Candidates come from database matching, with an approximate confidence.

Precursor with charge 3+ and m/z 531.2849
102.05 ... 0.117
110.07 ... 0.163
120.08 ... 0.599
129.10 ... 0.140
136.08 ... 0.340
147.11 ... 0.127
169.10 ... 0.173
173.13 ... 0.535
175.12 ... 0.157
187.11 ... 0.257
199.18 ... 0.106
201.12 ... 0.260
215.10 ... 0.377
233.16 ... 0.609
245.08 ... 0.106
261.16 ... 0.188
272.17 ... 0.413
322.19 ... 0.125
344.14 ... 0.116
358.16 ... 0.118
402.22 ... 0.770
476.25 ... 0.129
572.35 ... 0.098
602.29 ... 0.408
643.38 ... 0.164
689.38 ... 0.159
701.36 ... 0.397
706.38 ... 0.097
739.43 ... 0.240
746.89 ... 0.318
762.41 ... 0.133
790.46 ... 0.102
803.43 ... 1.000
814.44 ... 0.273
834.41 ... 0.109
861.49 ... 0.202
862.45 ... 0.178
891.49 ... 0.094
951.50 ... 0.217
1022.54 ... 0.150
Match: VDELLAHLVGSGEPR
P(correct): 99%
Modified residues: none
Chemical formula: C69H114N20O23
Calculated mass: 1590.8366 Da
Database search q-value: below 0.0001
Neutral mass: 1590.833 Da
Residues the ladder does not order: G10-E13
Labelled peaks: 102.05 imm(E), 110.07 imm(H), 175.12 y1, 187.11 a2, 215.10 b2, 272.17 y2, 322.19 LAH internal, 344.14 b3, 358.16 DEL internal, 476.25 y9++, 602.29 y6, 689.38 y13++, 701.36 y7, 746.89 y14++, 814.44 y8, 891.49 b8, 951.50 y9, 1022.54 y10
Probably mixed in: SIAFALVAGGR/2 at m/z 531.31, with 201.12 b2, 572.35 y6, 643.38 y7, 790.46 y8, 861.49 y9

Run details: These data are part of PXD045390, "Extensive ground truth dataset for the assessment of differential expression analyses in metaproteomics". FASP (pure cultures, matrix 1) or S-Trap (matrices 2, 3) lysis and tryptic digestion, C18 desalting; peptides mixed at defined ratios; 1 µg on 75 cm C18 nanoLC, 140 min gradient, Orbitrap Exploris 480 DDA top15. The protease used was trypsin. MS2 spectra: HCD, acquired on Orbitrap Exploris 480.